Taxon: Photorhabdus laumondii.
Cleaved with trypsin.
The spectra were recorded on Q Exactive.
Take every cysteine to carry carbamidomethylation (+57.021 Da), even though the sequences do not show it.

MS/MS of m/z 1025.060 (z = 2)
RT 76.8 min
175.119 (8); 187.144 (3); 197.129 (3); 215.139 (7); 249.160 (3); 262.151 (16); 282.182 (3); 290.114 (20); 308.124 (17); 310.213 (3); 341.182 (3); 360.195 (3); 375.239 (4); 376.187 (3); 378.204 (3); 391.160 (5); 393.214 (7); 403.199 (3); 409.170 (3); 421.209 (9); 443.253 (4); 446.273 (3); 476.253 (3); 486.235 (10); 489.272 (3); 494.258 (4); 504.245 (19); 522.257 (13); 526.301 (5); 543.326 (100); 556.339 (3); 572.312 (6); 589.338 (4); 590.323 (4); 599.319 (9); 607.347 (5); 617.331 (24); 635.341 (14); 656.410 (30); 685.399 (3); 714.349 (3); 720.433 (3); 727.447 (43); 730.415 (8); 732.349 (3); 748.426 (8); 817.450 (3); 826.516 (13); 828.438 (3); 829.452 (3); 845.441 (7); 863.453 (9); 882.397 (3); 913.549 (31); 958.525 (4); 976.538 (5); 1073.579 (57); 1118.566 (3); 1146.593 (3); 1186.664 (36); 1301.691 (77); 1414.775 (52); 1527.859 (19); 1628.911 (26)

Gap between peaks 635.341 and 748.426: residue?
The interval measures 113.085 and matches leucine or isoleucine (L/I), residue mass 113.084.

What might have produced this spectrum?
GSYITLLDLCSVALPAISR [0.99]

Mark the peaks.
175.119 [y1+], 187.144 [int. IT-CO], 197.129 [int. IT-H2O], 215.139 [int. IT], 262.151 [y2+], 282.182 [int. ALP], 290.114 [b3-H2O+], 308.124 [b3+], 360.195 [int. YIT-H2O], 375.239 [y3+], 378.204 [int. YIT], 393.214 [a4+], 403.199 [b4-H2O+], 421.209 [b4+], 443.253 [int. TLLD], 446.273 [y4+], 494.258 [a5+], 504.245 [b5-H2O+], 522.257 [b5+], 526.301 [y5-NH3+], 543.326 [y5+], 607.347 [a6+], 617.331 [b6-H2O+], 635.341 [b6+], 656.410 [y6+], 720.433 [a7+], 727.447 [y7+], 730.415 [b7-H2O+], 748.426 [b7+], 826.516 [y8+], 845.441 [b8-H2O+], 863.453 [b8+], 913.549 [y9+], 958.525 [b9-H2O+], 976.538 [b9+], 1073.579 [y10+], 1118.566 [b10-H2O+], 1186.664 [y11+], 1301.691 [y12+], 1414.775 [y13+], 1527.859 [y14+], 1628.911 [y15+]

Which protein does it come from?
Tyrosine--tRNA ligase 2 (tyrS2, Q7N9W0), residues 335 to 353.

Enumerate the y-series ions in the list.
y1, y2, y3, y4, y5, y6, y7, y8, y9, y10, y11, y12, y13, y14 and y15.